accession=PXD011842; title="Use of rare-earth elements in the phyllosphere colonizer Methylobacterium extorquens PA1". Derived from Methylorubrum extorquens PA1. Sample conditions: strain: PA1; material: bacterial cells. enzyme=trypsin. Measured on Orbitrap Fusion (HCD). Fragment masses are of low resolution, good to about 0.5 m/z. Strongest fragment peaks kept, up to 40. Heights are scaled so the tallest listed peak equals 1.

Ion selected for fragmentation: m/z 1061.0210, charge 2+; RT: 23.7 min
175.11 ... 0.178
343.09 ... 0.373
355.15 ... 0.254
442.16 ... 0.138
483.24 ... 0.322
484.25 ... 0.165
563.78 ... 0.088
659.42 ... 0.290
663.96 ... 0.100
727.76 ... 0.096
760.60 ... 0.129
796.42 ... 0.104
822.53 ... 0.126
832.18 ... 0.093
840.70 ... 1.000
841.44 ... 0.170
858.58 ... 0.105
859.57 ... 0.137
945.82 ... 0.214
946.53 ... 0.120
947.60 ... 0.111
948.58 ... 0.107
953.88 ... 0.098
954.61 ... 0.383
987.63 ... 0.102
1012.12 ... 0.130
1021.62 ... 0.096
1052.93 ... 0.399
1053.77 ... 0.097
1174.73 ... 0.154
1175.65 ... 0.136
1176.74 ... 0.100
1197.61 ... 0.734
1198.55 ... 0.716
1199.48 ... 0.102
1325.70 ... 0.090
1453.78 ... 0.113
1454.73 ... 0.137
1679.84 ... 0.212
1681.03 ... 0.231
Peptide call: VDQVPEGAKPNGAAQPAGSGDR
Certainty: high, 90%
Not ruled out: none
Theoretical neutral mass: 2120.0247 Da
Precursor mass error: +1.3 ppm
Bond coverage: 10 of 21
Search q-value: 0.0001
Observed mass: 2120.027 Da
Fragment annotation: 175.11 y1, 343.09 b3, 442.16 b4, 659.42 y7, 796.42 b8, 840.70 y18++, 841.44 y9-NH3, 858.58 y9, 953.88 y20++, 1021.62 b10, 1052.93 p-NH3++, 1174.73 b12-H2O, 1175.65 b12-H2O iso1, 1197.61 y13, 1325.70 y14, 1453.78 y16, 1679.84 y18, 1681.03 y18 iso1